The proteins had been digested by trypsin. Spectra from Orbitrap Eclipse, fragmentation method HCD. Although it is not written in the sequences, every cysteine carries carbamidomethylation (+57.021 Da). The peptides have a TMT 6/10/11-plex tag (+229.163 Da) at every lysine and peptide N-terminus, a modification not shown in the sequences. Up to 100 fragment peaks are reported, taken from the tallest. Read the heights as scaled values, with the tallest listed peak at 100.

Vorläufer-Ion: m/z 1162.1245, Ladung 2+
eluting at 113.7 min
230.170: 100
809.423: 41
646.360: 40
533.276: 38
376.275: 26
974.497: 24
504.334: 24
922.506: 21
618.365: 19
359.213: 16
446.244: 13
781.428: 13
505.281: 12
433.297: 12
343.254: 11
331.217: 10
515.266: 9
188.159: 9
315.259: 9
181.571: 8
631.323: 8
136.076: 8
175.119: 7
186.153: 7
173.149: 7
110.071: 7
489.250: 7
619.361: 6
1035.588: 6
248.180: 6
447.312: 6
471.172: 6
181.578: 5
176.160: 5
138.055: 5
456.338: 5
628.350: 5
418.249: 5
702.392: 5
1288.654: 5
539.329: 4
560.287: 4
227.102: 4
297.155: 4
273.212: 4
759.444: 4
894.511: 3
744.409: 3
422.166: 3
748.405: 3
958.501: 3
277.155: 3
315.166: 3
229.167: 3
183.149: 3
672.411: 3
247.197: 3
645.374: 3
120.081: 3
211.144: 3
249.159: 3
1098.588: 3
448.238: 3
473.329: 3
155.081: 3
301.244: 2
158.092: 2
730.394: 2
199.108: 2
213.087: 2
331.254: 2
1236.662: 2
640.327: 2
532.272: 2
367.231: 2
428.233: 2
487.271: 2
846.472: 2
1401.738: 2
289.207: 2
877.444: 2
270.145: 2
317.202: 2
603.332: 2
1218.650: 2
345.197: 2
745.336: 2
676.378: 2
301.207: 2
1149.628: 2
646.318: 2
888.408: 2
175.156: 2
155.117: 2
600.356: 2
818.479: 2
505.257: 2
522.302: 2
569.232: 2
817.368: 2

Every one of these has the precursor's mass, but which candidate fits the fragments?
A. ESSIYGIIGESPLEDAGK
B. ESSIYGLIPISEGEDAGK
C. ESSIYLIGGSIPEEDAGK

(C)
Tally of matched b and y ions: 11 for A, 10 for B and 18 for C.

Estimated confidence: secure
Identified fragments: 230.17 [cleaved tag]; 809.42 [b5]; 646.36 [b4]; 533.28 [b3]; 376.28 [y1]; 974.50 [y7]; 504.33 [y3]; 922.51 [b6]; 618.37 [a4]; 359.21 [b1]; 446.24 [b2]; 781.43 [a5]; 505.28 [a3]; 433.30 [y2]; 331.22 [a1]; 515.27 [b3-H2O]; 136.08 [immonium Y]; 619.36 [y4]; 1035.59 [b7]; 471.17 [internal-PEED]; 628.35 [b4-H2O]; 418.25 [a2]; 1288.65 [y11]; 227.10 [internal-PE]; 894.51 [a6]; 748.41 [y5]; 277.16 [internal-IY]; 315.17 [internal-IGGS]; 183.15 [internal-IP-CO]; 211.14 [internal-IP]; 249.16 [internal-IY-CO]; 730.39 [y5-H2O]; 199.11 [internal-PE-CO]; 1236.66 [b10]; 428.23 [b2-H2O]; 1401.74 [y12]; 877.44 [y6]; 1218.65 [b10-H2O]; 1149.63 [b9]